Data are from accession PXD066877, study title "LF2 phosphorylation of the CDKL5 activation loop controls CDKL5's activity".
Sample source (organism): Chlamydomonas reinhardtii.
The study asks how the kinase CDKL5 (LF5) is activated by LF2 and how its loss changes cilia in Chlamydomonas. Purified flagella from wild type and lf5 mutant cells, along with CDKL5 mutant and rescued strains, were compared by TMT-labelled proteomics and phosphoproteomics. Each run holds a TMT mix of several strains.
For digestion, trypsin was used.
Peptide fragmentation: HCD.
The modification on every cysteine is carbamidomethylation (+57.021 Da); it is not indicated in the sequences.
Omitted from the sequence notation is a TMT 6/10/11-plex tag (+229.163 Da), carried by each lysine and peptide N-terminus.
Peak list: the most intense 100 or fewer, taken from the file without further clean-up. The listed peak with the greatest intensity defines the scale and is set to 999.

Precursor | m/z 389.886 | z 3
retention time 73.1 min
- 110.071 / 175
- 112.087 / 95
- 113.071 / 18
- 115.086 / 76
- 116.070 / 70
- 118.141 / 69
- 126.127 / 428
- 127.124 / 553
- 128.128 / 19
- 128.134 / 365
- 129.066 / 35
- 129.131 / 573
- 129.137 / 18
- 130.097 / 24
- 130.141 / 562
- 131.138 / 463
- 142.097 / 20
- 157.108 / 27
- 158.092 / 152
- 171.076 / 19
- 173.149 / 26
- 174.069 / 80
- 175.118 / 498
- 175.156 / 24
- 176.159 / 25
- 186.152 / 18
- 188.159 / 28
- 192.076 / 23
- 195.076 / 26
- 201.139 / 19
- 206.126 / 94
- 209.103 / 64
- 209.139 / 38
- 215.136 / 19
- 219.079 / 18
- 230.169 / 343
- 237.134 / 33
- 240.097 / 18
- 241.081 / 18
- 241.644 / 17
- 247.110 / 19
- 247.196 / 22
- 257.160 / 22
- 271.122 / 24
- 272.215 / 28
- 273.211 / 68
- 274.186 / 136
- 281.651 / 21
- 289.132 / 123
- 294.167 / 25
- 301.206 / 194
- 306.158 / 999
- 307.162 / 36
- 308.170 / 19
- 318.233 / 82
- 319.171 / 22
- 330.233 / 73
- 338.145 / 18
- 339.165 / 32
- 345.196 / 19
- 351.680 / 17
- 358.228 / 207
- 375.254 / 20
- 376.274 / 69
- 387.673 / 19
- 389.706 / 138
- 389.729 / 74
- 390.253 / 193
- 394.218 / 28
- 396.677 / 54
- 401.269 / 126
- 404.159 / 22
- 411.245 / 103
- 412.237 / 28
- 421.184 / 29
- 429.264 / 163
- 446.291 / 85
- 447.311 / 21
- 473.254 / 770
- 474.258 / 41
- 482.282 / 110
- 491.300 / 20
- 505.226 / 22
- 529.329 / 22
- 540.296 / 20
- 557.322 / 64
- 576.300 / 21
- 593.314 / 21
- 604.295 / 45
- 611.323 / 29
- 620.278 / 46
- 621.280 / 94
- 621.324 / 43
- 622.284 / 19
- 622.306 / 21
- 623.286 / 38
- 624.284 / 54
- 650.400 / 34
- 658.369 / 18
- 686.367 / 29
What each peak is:
- 175.118: y1
- 274.186: y2
- 411.245: y3
- 206.126: y3^2+
- 482.282: y4
- 241.644: y4^2+
- 611.323: y5
- 301.206: b1
- 429.264: b2
- 557.322: b3
- 686.367: b4
- 157.108: y1-18
- 158.092: y1-17
- 257.160: y2-17
- 394.218: y3-17
- 593.314: y5-18
- 412.237: b2-17
- 540.296: b3-17
- 273.211: a1
- 401.269: a2
- 529.329: a3
- 658.369: a4
- 308.170: internal-AHV
- 338.145: internal-EAH
- 110.071: imm. H
- 112.087: imm. R-17
- 230.169: whole tag
- 126.127: tag reporter
- 127.124: tag reporter
- 128.128: tag reporter
- 128.134: tag reporter
- 129.131: tag reporter
- 129.137: tag reporter
- 130.141: tag reporter
- 131.138: tag reporter
Ranked matches:
1. AQQEAHVR, probability 99%
Formula: C46[13C]4H83N16[15N]O15 | Calculated mass: 1166.6359 Da | Matched intensity: 55% | Backbone bonds with an ion: 7 of 7 | Organism: Chlamydomonas reinhardtii | Precursor neutral mass: 1166.636 Da